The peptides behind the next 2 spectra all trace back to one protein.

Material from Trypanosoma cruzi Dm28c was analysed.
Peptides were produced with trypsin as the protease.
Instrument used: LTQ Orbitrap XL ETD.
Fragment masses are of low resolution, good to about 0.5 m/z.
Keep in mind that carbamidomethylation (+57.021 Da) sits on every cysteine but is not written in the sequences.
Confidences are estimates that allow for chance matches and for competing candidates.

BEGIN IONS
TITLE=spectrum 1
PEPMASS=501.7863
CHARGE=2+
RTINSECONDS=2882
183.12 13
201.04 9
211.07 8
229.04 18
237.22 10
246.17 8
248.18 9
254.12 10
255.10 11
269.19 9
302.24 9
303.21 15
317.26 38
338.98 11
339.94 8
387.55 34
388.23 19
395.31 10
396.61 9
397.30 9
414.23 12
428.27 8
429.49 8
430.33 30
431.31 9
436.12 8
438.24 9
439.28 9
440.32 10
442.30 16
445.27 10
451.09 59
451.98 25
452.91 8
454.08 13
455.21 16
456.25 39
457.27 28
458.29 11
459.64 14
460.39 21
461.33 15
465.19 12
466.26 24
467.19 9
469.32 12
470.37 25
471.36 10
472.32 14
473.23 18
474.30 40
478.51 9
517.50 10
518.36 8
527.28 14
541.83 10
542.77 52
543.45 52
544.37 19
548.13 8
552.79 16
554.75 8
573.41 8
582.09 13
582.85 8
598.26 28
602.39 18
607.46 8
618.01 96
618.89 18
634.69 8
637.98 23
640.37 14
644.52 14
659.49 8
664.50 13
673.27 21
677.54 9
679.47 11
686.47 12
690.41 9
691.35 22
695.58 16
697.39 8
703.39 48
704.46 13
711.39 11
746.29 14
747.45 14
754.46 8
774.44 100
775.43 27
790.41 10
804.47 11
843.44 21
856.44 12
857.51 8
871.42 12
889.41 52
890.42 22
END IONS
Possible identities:
1. LS[Formyl]ACLLAVK: 85%
Assignments:
  774.44 y7
  543.45 y5
  889.41 y8
  703.39 y6
  317.26 y3
  430.33 y4
  775.43 y7 iso1
  890.42 y8 iso1
  544.37 y5 iso1
  704.46 y6 iso1
  856.44 b8
  431.31 y4 iso1
  246.17 y2
  211.07 b2-H2O
  436.12 y8-H2O^2+
  857.51 b8 iso1

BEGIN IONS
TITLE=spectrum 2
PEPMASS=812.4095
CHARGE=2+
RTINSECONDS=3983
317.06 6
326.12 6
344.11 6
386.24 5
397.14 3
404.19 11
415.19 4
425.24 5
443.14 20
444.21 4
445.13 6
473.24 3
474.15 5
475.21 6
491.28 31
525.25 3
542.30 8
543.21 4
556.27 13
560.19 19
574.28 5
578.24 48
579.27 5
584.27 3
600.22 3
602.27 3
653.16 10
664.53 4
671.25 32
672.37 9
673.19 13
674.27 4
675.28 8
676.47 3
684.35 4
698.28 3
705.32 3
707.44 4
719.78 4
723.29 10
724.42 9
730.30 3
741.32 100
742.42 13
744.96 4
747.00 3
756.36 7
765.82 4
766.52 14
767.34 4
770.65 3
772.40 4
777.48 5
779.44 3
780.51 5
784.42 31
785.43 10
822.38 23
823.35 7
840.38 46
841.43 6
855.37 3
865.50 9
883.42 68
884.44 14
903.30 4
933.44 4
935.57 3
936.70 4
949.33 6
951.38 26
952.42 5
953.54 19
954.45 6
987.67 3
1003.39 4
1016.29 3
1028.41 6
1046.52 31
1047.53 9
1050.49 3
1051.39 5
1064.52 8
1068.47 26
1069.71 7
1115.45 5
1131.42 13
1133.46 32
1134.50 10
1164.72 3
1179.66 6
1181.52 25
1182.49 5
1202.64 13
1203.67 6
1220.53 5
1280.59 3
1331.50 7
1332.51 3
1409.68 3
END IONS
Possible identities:
1. [Acetyl]-ATEVLDLVYSSEQK: 85%
Assignments:
  741.32 y6
  883.42 b8
  578.24 y5
  840.38 y7
  671.25 b6
  1133.46 b10
  784.42 b7
  491.28 y4
  1046.52 b9
  1068.47 y9
  1181.52 y10
  822.38 y7-H2O
  443.14 b4
  560.19 y5-H2O
  953.54 y8
  884.44 b8 iso1
  766.52 b7-H2O
  1202.64 b11-H2O
  556.27 b5
  742.42 y6 iso1
  404.19 y3
  785.43 b7 iso1
  1134.50 b10 iso1
  723.29 y6-H2O
  653.16 b6-H2O
  1047.53 b9 iso1
  865.50 b8-H2O
  672.37 b6 iso1
  954.45 y8 iso1
  841.43 y7 iso1
  1203.67 b11-H2O iso1
  326.12 b3-H2O
  1028.41 b9-H2O
  344.11 b3
  1182.49 y10 iso1
  579.27 y5 iso1
  1115.45 b10-H2O
  1220.53 b11
  474.15 y4-NH3
  386.24 y3-H2O
  425.24 b4-H2O
  444.21 b4 iso1
  415.19 a4
  767.34 b7-H2O iso1
  1050.49 y9-H2O
  1409.68 y12
  473.24 y4-H2O
  1280.59 y11

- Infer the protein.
  Importin N-terminal domain-containing protein (TCDM_07317, V5BAA2).

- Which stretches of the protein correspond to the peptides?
  ATEVLDLVYSSEQK (315-328), LSACLLAVK (369-377).

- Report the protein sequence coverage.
  23 of 577 residues covered (4%).